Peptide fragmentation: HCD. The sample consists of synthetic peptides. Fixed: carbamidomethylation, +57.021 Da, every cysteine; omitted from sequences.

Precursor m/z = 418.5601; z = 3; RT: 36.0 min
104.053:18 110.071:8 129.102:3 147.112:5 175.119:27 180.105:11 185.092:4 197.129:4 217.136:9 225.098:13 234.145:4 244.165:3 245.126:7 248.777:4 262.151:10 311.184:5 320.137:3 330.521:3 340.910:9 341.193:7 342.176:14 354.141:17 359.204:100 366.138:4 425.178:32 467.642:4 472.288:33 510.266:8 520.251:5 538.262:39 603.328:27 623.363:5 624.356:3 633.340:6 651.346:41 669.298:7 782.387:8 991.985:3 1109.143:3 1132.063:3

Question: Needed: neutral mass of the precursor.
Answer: 1252.658 Da, which is the difference m/z − 1.00728 multiplied by 3.

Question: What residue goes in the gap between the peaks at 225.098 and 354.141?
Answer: The gap amounts to 129.043; the matching residue is glutamate (E) at residue mass 129.043.

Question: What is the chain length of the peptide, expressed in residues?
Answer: 11 residues long.

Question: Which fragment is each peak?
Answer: 175.119 is y1, 262.151 is y2, 359.204 is y3, 180.105 is y3++, 472.288 is y4, 603.328 is y5, 225.098 is b2, 354.141 is b3, 425.178 is b4, 538.262 is b5, 651.346 is b6, 782.387 is b7, 245.126 is y2-NH3, 341.193 is y3-H2O, 342.176 is y3-NH3, 520.251 is b5-H2O, 633.340 is b6-H2O, 510.266 is a5, 185.092 is int PS, 104.053 is immonium M, 110.071 is immonium H

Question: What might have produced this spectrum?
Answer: SHEALLMLPSR - very strong, 99%

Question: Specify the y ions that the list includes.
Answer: y1, y2, y3, y4 and y5.

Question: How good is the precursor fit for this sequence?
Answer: Against the calculated m/z of 418.5605, the error is -1.1 ppm.

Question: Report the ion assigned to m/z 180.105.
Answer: Ion y3++ is the peak at m/z 180.105: the last 3 residues (PSR), charge 2+.